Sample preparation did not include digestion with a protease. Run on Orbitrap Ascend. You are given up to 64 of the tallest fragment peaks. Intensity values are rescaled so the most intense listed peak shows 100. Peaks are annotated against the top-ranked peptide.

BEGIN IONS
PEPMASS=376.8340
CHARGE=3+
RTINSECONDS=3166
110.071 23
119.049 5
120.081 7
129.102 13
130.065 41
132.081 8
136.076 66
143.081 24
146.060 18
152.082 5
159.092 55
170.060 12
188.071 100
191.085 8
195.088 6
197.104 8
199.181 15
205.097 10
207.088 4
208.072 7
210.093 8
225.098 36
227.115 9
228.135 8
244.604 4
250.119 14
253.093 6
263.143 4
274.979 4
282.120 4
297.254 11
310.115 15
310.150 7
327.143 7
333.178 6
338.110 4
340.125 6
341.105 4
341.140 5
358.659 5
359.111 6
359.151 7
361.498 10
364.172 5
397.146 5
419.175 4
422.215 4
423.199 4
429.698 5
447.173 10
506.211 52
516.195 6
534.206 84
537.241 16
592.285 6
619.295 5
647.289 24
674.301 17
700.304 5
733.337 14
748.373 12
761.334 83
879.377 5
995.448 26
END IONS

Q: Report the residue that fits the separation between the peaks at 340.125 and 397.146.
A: The peaks are 57.021 apart, matching glycine (G) with residue mass 57.021.

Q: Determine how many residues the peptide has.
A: It contains 9 residues.

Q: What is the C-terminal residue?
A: Tryptophan [W].

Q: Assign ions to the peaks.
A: 205.097 is y(1) +W, 225.098 is b(2) +SH, 340.125 is b(3) +D, 397.146 is b(4) +G, 534.206 is b(5) +H, 647.289 is b(6) +I, 761.334 is b(7) +N, 207.088 is b(2)-H2O, 516.195 is b(5)-H2O, 197.104 is a(2), 506.211 is a(5), 619.295 is a(6), 733.337 is a(7), 195.088 is internal-GH, 228.135 is internal-IN, 253.093 is internal-HD, 310.115 is internal-HDG, 422.215 is internal-GHIN, 423.199 is internal-DGHI, 447.173 is internal-HDGH, 110.071 is imm H, 136.076 is imm Y, 159.092 is imm W

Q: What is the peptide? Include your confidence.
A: SHDGHINYW, almost certain, 99%

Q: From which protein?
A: WD repeat-containing protein 1 (WDR1, O75083), residues 341 to 349.

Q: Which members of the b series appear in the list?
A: b2, b3, b4, b5, b6 and b7.

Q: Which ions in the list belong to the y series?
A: y1.